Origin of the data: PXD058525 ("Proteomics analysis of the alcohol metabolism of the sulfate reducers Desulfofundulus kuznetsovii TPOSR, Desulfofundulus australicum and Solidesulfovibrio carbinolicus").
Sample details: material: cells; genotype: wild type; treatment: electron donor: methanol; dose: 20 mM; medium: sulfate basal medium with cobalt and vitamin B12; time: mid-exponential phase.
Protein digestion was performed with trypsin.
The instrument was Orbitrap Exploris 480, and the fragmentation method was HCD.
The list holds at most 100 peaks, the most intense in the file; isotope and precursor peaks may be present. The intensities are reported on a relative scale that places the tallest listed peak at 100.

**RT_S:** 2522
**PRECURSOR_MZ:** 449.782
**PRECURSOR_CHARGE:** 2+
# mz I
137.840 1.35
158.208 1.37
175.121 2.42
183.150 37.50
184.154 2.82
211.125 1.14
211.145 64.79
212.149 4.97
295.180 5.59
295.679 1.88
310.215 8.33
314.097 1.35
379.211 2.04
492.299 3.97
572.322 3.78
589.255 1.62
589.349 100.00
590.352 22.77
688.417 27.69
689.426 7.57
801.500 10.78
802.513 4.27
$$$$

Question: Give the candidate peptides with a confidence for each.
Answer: PLVPLFGR
Chance of being right: 0.99

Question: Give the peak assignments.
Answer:
y1: 175.121
a2: 183.150
a2 iso1: 184.154
b2: 211.145
b2 iso1: 212.149
y5(2+): 295.180
y5(2+) iso1: 295.679
b3: 310.215
y3: 379.211
y4: 492.299
y5-17: 572.322
y5: 589.349
y5 iso1: 590.352
y6: 688.417
y6 iso1: 689.426
y7: 801.500

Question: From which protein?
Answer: Peptidase M16 (C3Y92_01585, A0A4P6HFW0, Solidesulfovibrio carbinolicus), residues 567 to 574.